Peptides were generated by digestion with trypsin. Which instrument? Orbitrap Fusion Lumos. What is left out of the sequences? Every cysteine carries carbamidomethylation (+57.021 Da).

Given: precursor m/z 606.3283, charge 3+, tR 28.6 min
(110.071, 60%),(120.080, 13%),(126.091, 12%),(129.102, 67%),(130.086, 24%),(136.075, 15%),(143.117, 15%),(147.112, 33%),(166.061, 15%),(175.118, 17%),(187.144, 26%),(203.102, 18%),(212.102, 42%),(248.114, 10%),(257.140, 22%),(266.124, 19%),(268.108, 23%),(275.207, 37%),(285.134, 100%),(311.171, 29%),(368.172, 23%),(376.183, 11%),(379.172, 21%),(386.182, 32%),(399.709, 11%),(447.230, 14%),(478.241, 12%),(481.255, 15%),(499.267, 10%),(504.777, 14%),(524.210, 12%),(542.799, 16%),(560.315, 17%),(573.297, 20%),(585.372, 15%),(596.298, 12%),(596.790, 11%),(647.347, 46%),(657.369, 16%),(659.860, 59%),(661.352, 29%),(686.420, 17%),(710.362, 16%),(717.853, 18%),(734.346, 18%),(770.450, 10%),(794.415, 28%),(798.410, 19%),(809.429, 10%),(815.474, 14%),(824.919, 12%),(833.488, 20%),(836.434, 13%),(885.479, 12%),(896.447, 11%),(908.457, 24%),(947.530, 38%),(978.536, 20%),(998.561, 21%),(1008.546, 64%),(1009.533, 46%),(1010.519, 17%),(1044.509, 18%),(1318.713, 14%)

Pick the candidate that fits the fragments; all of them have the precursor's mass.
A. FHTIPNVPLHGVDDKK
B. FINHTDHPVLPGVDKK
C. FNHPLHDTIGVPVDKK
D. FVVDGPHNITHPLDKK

The answer is A.

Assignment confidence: 99%
Explained peaks: imm H (110.07); imm F (120.08); y(1)-H2O (129.10); y(1)-NH3 (130.09); y(1) (147.11); int(PN) (212.10); a(2) (257.14); y(2) (275.21); b(2) (285.13); int(PNV) (311.17); b(3)-H2O (368.17); b(3) (386.18); y(7)^2 (399.71); b(4)-H2O (481.26); b(4) (499.27); y(9)^2 (504.78); y(12)^2 (659.86); y(6) (661.35); b(6) (710.36); y(7) (798.41); b(7) (809.43); y(9) (1008.55); y(12) (1318.71)
Probably mixed in: TTTNFSLSNAR, charge 2, m/z 606.30; its peaks: y(1) (175.12); b(2) (203.10); y(4) (447.23); y(5) (560.32); y(6) (647.35); y(7) (794.42); y(8) (908.46)